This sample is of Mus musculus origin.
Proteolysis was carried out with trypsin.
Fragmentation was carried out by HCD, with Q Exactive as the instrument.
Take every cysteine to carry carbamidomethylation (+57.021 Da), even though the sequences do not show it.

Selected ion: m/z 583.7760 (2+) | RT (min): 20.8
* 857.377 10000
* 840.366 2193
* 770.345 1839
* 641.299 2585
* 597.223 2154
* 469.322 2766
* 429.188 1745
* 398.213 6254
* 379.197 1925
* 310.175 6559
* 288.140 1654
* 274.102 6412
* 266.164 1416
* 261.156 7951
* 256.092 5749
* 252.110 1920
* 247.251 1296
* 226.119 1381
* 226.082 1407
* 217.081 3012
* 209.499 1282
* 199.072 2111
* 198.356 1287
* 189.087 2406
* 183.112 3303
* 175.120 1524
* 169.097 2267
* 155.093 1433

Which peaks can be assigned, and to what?
183.112 a2 | 189.087 int(SE-CO) | 199.072 int(SE-H2O) | 217.081 int(SE) | 252.110 int(HN) | 261.156 y2 | 310.175 b3 | 379.197 b4-H2O | 398.213 y3 | 429.188 y7++ | 641.299 y5 | 770.345 y6 | 857.377 y7

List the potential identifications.
(pyro)-QVVSEQDHNK
Assignment confidence: 0.99
Alternatives: none close